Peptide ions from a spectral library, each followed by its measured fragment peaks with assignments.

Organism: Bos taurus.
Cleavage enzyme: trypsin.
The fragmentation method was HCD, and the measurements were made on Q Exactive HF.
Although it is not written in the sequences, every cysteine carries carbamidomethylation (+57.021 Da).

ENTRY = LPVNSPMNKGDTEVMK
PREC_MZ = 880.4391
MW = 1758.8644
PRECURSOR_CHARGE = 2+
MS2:
• 144.617(4%)
• 144.630(3%)
• 147.113(7%) <y1>
• 169.133(11%)
• 171.113(16%)
• 175.119(15%)
• 183.149(6%) <a2>
• 197.128(10%)
• 199.088(2%)
• 199.108(27%)
• 211.144(12%) <b2>
• 216.815(2%)
• 216.836(10%)
• 216.858(2%)
• 232.111(2%)
• 236.139(2%)
• 243.080(2%)
• 258.089(2%)
• 260.107(4%)
• 260.143(3%) <y2-18>
• 262.085(3%)
• 266.151(3%)
• 278.154(14%) <y2>
• 280.167(18%)
• 288.203(5%)
• 298.176(36%)
• 304.100(3%)
• 304.141(3%)
• 310.214(6%) <b3>
• 311.171(5%)
• 315.202(15%)
• 330.168(3%)
• 349.188(3%)
• 357.159(14%)
• 367.197(13%)
• 373.118(6%)
• 375.236(17%)
• 377.224(6%) <y3>
• 398.202(4%)
• 424.255(7%) <b4>
• 430.147(2%)
• 430.210(13%)
• 440.197(4%)
• 441.186(4%)
• 458.207(41%)
• 474.302(5%)
• 483.294(3%) <a5>
• 493.275(3%) <b5-18>
• 511.287(10%) <b5>
• 570.234(2%)
• 602.361(2%)
• 607.311(11%) <y5>
• 650.307(4%)
• 650.808(10%)
• 651.310(17%)
• 670.287(5%)
• 671.296(8%)
• 672.288(4%)
• 722.323(4%)
• 722.811(3%)
• 725.838(2%) <y13^2>
• 730.334(3%)
• 730.826(6%)
• 731.324(22%)
• 762.391(6%)
• 779.366(5%) <y7>
• 780.345(2%)
• 823.898(12%) <y15^2>
• 829.392(7%)
• 870.901(5%)
• 871.415(7%)
• 1030.504(4%)
• 1031.507(13%)
• 1087.535(15%)
• 1088.533(28%)
• 1089.531(32%)
• 1103.471(2%)
• 1153.567(3%) <b11>
• 1202.542(3%)
• 1203.554(5%)
• 1204.557(7%)
• 1249.581(14%) <y11>
• 1283.581(3%)
• 1284.566(5%)
• 1299.618(21%)
• 1300.614(50%)
• 1301.613(100%)
• 1301.972(3%)
• 1336.624(6%) <y12>
• 1383.647(3%) <b13>
• 1384.622(3%)
• 1443.635(4%)
• 1450.669(6%) <y13>
• 1460.632(6%)
• 1461.642(23%)
• 1463.618(2%)
• 1482.713(5%) <b14>
• 1549.729(5%) <y14>
• 1559.707(3%)
• 1560.709(9%)
Match confidence: 0.99

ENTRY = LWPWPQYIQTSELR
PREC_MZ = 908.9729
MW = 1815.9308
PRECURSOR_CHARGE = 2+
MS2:
• 141.102(20%)
• 143.118(19%)
• 159.091(14%) <imm. W>
• 169.134(9%)
• 173.128(26%)
• 175.119(15%) <y1>
• 187.086(9%)
• 197.129(13%)
• 201.086(7%)
• 201.123(15%)
• 226.118(9%)
• 227.177(6%)
• 240.134(19%)
• 242.150(7%)
• 245.075(6%)
• 256.144(59%)
• 258.146(10%)
• 272.176(16%) <a2>
• 284.139(68%)
• 288.201(13%) <y2>
• 300.170(24%) <b2>
• 304.128(49%)
• 314.205(9%)
• 353.219(9%)
• 397.219(5%) <b3>
• 474.279(6%)
• 581.273(6%)
• 617.821(14%) <y10^2>
• 692.073(10%)
• 692.183(6%)
• 733.382(10%) <y6>
• 759.382(8%) <y12^2>
• 846.455(6%) <y7>
• 883.024(6%)
• 890.048(6%)
• 914.546(6%)
• 1009.517(10%) <y8>
• 1081.384(5%)
• 1176.621(7%)
• 1234.637(100%) <y10>
• 1305.666(9%)
• 1358.668(17%)
• 1517.773(28%) <y12>
Match confidence: 0.99